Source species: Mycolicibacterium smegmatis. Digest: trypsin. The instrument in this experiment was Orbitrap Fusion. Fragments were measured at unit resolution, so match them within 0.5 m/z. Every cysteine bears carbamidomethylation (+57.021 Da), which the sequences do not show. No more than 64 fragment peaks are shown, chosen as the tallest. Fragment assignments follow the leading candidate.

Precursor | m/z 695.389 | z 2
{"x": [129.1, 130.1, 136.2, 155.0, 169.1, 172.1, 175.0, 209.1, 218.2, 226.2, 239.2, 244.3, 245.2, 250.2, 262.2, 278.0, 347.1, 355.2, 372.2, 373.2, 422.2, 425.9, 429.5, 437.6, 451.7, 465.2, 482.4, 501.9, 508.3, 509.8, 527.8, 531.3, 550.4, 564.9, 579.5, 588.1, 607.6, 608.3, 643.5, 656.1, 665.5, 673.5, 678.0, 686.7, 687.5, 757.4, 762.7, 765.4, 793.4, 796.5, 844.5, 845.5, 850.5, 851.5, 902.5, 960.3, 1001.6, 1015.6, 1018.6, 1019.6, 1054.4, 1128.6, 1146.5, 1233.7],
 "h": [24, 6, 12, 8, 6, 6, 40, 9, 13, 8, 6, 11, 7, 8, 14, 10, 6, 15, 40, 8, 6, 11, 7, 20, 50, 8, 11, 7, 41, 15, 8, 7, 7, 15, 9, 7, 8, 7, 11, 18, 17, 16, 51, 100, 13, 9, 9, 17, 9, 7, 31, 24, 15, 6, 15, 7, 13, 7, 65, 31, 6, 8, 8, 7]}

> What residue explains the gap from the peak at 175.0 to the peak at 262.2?
The difference is 87.2, which corresponds to serine (S), residue mass 87.0.

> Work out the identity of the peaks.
{"175.0": "y1 +R", "262.2": "y2 +S", "793.4": "y7", "850.5": "y8 +G", "425.9": "y8^2", "1018.6": "y10 +PA", "509.8": "y10^2", "588.1": "y11^2 +R", "372.2": "b4", "765.4": "b9", "902.5": "b10 +H", "451.7": "b10^2", "1015.6": "b11 +L", "508.3": "b11^2", "1128.6": "b12 +I", "564.9": "b12^2", "1001.6": "y10-NH3", "355.2": "b4-NH3", "686.7": "precursor-H2O^2", "373.2": "b4 iso1", "851.5": "y8 iso1", "1019.6": "y10 iso1"}

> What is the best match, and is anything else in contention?
GTGRPAGPAHLISR
Assignment confidence: 99%

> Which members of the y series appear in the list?
y1, y2, y7, y8, y10 and y11.

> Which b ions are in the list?
b4, b9, b10, b11 and b12.

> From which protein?
Ribonuclease J (rnj, A0QVT2), residues 482 to 495.

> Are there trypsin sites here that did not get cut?
None.